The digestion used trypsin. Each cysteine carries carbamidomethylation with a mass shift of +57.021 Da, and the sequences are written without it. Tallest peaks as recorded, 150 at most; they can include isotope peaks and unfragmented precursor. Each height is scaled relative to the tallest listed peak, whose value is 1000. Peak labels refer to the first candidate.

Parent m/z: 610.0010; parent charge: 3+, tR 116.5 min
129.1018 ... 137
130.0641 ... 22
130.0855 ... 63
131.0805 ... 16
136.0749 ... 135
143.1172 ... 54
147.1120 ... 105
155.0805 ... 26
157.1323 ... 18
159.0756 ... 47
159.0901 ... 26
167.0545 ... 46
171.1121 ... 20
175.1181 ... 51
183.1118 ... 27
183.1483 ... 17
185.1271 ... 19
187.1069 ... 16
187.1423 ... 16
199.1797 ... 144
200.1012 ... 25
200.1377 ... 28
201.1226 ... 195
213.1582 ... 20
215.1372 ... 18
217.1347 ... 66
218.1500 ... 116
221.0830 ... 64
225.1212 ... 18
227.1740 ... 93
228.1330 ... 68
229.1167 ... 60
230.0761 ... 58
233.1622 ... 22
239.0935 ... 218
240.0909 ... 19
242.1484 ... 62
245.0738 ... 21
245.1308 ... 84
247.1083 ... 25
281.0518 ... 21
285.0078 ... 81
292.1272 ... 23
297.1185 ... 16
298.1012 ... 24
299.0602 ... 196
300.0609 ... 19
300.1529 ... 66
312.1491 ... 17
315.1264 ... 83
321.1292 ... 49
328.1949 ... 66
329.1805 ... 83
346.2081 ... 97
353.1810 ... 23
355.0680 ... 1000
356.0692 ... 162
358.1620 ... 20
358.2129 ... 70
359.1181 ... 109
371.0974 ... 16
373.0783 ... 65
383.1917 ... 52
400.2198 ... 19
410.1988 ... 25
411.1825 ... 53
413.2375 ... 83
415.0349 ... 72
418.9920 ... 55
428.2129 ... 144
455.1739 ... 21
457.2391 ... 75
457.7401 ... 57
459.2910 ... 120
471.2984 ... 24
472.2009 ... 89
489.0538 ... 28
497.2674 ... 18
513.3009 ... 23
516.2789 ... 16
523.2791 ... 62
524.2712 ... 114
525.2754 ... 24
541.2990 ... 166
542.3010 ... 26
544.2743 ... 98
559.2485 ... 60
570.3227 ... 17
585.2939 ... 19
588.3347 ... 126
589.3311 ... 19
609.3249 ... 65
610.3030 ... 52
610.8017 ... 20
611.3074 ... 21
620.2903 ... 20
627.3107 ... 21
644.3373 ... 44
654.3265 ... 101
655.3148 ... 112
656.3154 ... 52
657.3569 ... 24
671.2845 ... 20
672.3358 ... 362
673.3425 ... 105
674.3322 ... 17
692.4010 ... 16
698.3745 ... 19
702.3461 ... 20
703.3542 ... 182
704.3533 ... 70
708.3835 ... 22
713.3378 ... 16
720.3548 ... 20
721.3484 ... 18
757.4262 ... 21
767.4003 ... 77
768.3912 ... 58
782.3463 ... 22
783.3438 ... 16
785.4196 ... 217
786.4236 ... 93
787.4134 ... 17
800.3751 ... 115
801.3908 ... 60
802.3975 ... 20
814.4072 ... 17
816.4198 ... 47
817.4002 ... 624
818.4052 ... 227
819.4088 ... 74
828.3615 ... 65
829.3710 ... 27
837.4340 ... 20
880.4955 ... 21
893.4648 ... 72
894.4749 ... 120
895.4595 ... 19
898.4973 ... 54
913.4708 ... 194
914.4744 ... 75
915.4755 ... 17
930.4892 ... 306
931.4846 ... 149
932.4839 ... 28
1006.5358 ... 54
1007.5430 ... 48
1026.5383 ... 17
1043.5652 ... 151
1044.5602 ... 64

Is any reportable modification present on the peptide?
No.

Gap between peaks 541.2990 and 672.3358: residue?
Measured gap 131.0368 versus residue mass 131.0405: a match to methionine (M).

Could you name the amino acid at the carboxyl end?
K (lysine).

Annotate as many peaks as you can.
147.1120 is y1, 218.1500 is y2, 346.2081 is y3, 459.2910 is y4, 588.3347 is y5, 703.3542 is y6, 817.4002 is y7, 930.4892 is y8, 1043.5652 is y9, 644.3373 is y11++, 757.4262 is y13++, 200.1012 is b2, 315.1264 is b3, 428.2129 is b4, 541.2990 is b5, 672.3358 is b6, 785.4196 is b7, 898.4973 is b8, 129.1018 is y1-H2O, 130.0855 is y1-NH3, 200.1377 is y2-H2O, 201.1226 is y2-NH3, 328.1949 is y3-H2O, 329.1805 is y3-NH3, 570.3227 is y5-H2O, 800.3751 is y7-NH3, 913.4708 is y8-NH3, 457.2391 is y8-NH3++, 1026.5383 is y9-NH3, 297.1185 is b3-H2O, 298.1012 is b3-NH3, 410.1988 is b4-H2O, 411.1825 is b4-NH3, 523.2791 is b5-H2O, 524.2712 is b5-NH3, 654.3265 is b6-H2O, 655.3148 is b6-NH3, 767.4003 is b7-H2O, 768.3912 is b7-NH3, 880.4955 is b8-H2O, 400.2198 is a4, 513.3009 is a5, 199.1797 is internal II-CO, 217.1347 is internal IM-CO, 227.1740 is internal II, 228.1330 is internal IN, 229.1167 is internal DI, 230.0761 is internal ND, 242.1484 is internal LQ, 245.0738 is internal DE, 245.1308 is internal IM, 300.1529 is internal ADI, 358.1620 is internal DEL, 358.2129 is internal IIM, 359.1181 is internal NDE, 413.2375 is internal ADII, 471.2984 is internal IIMI, 472.2009 is internal INDE, 457.7401 is y8-NH3++ isotope, 525.2754 is b5-NH3 isotope, 542.3010 is b5 isotope, 656.3154 is b6-NH3 isotope, 673.3425 is b6 isotope, 704.3533 is y6 isotope, 786.4236 is b7 isotope, 818.4052 is y7 isotope, 819.4088 is y7 2nd isotope, 914.4744 is y8-NH3 isotope, 915.4755 is y8-NH3 2nd isotope, 931.4846 is y8 isotope, 932.4839 is y8 2nd isotope, 1044.5602 is y9 isotope

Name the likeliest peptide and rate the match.
  QADIIMILINDELQAK [99%]